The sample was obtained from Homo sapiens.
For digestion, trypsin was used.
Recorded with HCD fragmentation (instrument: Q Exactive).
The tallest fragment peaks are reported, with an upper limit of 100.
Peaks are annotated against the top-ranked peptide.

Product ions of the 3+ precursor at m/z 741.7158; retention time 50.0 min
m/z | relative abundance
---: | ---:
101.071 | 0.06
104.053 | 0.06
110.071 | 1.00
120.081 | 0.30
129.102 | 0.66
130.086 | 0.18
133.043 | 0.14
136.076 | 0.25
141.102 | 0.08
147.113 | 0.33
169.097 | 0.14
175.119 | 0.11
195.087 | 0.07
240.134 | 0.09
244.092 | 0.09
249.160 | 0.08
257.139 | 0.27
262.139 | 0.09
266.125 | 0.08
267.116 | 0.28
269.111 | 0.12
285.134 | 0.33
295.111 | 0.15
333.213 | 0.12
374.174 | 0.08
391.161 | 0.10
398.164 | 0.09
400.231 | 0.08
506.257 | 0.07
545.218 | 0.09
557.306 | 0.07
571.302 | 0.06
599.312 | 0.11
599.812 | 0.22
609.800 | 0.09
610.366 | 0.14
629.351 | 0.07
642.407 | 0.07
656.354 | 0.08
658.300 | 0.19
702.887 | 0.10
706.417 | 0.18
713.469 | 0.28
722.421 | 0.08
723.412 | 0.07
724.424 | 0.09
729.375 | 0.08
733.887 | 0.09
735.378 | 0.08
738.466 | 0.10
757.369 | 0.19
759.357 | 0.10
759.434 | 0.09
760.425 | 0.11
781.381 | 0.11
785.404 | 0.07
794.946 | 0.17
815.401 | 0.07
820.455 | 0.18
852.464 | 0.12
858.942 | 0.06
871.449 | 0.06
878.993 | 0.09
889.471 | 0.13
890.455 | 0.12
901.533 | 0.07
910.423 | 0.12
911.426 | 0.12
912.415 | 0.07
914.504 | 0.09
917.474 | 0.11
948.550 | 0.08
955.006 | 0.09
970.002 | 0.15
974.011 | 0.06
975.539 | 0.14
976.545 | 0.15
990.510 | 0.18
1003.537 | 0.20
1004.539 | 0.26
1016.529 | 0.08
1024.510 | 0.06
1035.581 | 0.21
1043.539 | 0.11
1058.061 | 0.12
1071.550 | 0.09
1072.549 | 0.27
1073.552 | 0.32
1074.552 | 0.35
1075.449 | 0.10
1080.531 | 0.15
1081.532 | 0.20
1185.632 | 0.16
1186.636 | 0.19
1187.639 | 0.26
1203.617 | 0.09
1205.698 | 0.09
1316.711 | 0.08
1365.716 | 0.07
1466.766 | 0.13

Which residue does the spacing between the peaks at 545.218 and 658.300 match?
With a residue mass of 113.084, leucine or isoleucine (L/I) matches the gap of 113.082.

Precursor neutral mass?
The neutral mass is 2222.126 Da, from (m/z − 1.00728) × 3.

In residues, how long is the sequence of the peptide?
Residue count: 19.

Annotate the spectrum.
y1 = 147.113, y3 = 333.213, y6 = 706.417, y7 = 820.455, y8 = 948.550, y9 = 1035.581, y11 = 1205.698, y12 = 1365.716, y13 = 1466.766, y13++ = 733.887, y17++ = 970.002, y18++ = 1043.539, b2 = 285.134, b4 = 545.218, b5 = 658.300, b6 = 757.369, b13++ = 759.357, y1-H2O = 129.102, y1-NH3 = 130.086, b3-H2O = 398.164, a2 = 257.139, a6 = 729.375, MEL internal = 374.174, imm(M) = 104.053, imm(H) = 110.071, imm(F) = 120.081, imm(C(cam)) = 133.043, imm(Y) = 136.076

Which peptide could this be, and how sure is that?
* HFMELVTC(cam)GLSKNPYLSVK (prob. 99%)